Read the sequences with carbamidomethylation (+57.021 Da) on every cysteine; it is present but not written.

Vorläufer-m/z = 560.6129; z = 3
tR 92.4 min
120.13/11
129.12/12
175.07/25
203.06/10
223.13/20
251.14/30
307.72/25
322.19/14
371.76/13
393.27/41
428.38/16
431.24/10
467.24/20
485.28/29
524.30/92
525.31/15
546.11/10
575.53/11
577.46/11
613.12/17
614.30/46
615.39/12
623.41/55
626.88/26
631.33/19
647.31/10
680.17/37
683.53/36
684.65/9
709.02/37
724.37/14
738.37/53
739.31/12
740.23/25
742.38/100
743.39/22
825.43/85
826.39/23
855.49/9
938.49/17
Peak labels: 120.13 = immonium F, 175.07 = y1, 223.13 = a2, 251.14 = b2, 307.72 = b5++, 322.19 = y2, 371.76 = b6++, 393.27 = y3, 428.38 = b7++, 467.24 = b4-H2O, 485.28 = b4, 524.30 = y4, 525.31 = y4 iso1, 614.30 = b5, 615.39 = b5 iso1, 623.41 = y5, 680.17 = b12++, 724.37 = b6-H2O, 738.37 = y6, 739.31 = y6 iso1, 742.38 = b6, 743.39 = b6 iso1, 825.43 = y7, 826.39 = y7 iso1, 855.49 = b7, 938.49 = y8
Potential peptides: {"HISFEQLSDVMAFR": "99%"}
Modified residues: none
Theoretical neutral mass: 1678.8137 Da
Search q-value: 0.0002
Measured neutral mass: 1678.817 Da

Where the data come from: Species in the dataset: Rhizobium sp. Leaf68 and Sphingomonas sp. Leaf257. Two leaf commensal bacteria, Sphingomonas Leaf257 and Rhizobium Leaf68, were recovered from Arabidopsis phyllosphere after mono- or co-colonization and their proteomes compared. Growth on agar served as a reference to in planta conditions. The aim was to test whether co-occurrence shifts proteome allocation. The digestion used trypsin. Fragment spectra were generated by HCD and measured on Orbitrap Fusion. Fragment masses are of low resolution, good to about 0.5 m/z.